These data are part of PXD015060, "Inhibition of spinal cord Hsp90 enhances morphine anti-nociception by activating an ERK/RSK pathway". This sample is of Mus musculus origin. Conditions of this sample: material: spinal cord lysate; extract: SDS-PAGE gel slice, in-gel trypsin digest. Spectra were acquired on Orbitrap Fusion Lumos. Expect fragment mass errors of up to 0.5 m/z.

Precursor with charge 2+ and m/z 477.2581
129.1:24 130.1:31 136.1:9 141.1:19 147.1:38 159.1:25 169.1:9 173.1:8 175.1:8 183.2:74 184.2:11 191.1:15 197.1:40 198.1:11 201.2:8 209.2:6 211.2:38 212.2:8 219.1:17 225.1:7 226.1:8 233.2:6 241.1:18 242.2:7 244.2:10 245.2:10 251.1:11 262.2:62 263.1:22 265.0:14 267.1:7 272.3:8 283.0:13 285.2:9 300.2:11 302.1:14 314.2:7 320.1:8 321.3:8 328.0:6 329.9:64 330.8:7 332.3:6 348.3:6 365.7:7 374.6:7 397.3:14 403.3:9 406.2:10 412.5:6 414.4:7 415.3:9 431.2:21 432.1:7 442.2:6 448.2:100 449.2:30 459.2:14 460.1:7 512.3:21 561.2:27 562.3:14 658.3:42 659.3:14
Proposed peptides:
* [-17.0265]-QLAPIWDK (high, 99%)
Formula: C46H68N10O12
Precursor mass error: -0.2 ppm
Share of listed intensity explained: 44%
Bonds covered: 6 of 7
Taxon: Mus musculus
Residues the ladder does not order: Q1-L2
Annotated peaks: 147.1 is y1, 159.1 is W immonium, 197.1 is a2, 225.1 is b2, 262.2 is y2, 329.9 is y5(2+), 431.2 is y3-NH3, 432.1 is y3-NH3 iso1, 448.2 is y3, 449.2 is y3 iso1, 561.2 is y4, 562.3 is y4 iso1, 658.3 is y5, 659.3 is y5 iso1